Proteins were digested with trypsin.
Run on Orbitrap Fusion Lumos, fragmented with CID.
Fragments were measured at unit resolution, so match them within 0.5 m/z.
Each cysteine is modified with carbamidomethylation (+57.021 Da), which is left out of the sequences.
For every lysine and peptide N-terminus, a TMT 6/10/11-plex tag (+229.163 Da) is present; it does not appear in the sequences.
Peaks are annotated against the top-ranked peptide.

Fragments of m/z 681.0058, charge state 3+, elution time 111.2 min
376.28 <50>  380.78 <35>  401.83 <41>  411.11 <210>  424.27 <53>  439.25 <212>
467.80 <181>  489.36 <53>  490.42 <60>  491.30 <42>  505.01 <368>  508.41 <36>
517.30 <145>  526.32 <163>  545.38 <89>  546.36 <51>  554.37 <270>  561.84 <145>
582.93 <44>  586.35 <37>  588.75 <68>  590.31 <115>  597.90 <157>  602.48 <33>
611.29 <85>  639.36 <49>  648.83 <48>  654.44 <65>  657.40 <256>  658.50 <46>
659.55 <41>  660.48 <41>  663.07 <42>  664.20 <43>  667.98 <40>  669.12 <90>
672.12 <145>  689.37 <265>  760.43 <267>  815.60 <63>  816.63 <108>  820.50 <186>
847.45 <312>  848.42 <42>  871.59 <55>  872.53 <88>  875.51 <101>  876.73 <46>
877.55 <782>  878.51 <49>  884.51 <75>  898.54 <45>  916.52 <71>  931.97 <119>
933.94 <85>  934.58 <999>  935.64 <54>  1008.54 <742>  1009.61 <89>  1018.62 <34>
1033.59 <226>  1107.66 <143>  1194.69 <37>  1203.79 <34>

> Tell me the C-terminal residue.
R, arginine.

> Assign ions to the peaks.
m/z 526.32: y4
m/z 689.37: y5
m/z 760.43: y6
m/z 380.78: y6(2+)
m/z 847.45: y7
m/z 424.27: y7(2+)
m/z 467.80: y8(2+)
m/z 1033.59: y9
m/z 517.30: y9(2+)
m/z 582.93: y10(2+)
m/z 611.29: y11(2+)
m/z 586.35: b4
m/z 657.40: b5
m/z 820.50: b6
m/z 877.55: b7
m/z 439.25: b7(2+)
m/z 1008.54: b8
m/z 505.01: b8(2+)
m/z 1107.66: b9
m/z 554.37: b9(2+)
m/z 1194.69: b10
m/z 597.90: b10(2+)
m/z 884.51: b15(2+)
m/z 933.94: b16(2+)
m/z 916.52: y8-H2O
m/z 639.36: b5-H2O
m/z 545.38: b9-H2O(2+)
m/z 667.98: b12-H2O(2+)
m/z 875.51: b15-H2O(2+)
m/z 658.50: b5 iso1
m/z 848.42: y7 iso1
m/z 878.51: b7 iso1
m/z 1009.61: b8 iso1

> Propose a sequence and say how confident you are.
{"IGEGAYGMVSSAYDHVR": "99%"}

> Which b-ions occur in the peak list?
b4, b5, b6, b7, b8, b9, b10, b15 and b16.

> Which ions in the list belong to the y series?
y4, y5, y6, y7, y8, y9, y10 and y11.